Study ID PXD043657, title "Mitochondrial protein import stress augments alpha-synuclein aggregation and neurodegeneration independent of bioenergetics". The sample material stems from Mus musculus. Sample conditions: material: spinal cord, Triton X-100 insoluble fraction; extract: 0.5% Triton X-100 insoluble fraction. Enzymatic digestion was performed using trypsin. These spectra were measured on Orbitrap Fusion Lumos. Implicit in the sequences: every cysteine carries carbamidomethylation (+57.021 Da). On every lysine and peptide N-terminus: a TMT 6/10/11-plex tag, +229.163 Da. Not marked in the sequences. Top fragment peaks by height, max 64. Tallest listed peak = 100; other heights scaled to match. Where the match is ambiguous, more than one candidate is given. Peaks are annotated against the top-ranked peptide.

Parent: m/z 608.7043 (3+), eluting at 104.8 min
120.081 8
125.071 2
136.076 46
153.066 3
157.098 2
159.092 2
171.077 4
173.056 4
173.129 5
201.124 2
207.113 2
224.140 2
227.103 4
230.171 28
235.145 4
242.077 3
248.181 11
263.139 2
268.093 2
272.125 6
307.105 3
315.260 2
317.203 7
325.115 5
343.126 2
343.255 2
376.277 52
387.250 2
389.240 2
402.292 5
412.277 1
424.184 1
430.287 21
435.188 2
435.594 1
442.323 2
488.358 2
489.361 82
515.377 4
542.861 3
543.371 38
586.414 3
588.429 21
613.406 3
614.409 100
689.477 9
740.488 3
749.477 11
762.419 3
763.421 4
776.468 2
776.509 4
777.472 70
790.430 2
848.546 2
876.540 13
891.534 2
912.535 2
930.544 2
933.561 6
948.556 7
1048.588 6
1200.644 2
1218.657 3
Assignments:
- 376.277: y1
- 489.361: y2
- 588.429: y3
- 689.477: y4
- 776.509: y5
- 891.534: y6
- 948.556: y7
- 317.203: b1
- 430.287: b2
- 543.371: b3
- 614.409: b4
- 777.472: b5
- 876.540: b6
- 933.561: b7
- 1048.588: b8
- 930.544: y7-H2O
- 412.277: b2-H2O
- 1218.657: b10-H2O
- 402.292: a2
- 515.377: a3
- 586.414: a4
- 749.477: a5
- 848.546: a6
- 157.098: internal-VG
- 173.056: internal-GD
- 173.129: internal-TV-CO
- 201.124: internal-TV
- 235.145: internal-YV-CO
- 263.139: internal-YV
- 272.125: internal-VGD
- 435.188: internal-YVGD
- 136.076: imm(Y)
- 230.171: whole tag
Rank 1: SLIAYVGDSTVLK (99%)
PTMs: only the fixed ones
Molecular formula: C78[13C]8H144N16[15N]2O24
Theoretical neutral mass: 1823.0810 Da
Bond coverage: 12 of 12
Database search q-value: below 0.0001
Taxon: Mus musculus
Residues the ladder does not order: none